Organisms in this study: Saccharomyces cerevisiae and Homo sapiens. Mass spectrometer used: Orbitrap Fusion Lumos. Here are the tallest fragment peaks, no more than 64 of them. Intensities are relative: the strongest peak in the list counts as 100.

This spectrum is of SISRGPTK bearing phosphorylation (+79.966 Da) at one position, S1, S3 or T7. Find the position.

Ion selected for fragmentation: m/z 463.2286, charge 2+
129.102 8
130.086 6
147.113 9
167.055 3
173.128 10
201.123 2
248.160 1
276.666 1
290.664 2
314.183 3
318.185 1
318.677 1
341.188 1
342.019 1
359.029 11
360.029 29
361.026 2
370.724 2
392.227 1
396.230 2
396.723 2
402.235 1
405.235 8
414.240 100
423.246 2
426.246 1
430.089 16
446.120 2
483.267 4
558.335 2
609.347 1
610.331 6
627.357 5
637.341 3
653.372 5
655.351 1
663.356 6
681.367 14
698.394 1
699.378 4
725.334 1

The modification is located at S3, i.e. SIS(ph)RGPTK. The modification must be on S3, not on S1, to fit b2 at 201.123 and y6 at 725.334. Agreement with y2 at 248.160, y4 at 402.235 and y5 at 558.335 is found for S3 but not for T7.

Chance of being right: 99%
Peak assignments: {"129.102": "y1-H2O", "130.086": "y1-NH3", "147.113": "y1", "173.128": "a2", "201.123": "b2", "248.160": "y2", "290.664": "b6-H3PO4 2+", "314.183": "y6-H3PO4 2+", "341.188": "b7-H3PO4 2+", "370.724": "y7-H3PO4 2+", "402.235": "y4", "414.240": "precursor-H3PO4 2+", "426.246": "b4-H3PO4", "483.267": "b5-H3PO4", "558.335": "y5", "627.357": "y6-H3PO4", "681.367": "b7-H3PO4", "725.334": "y6"}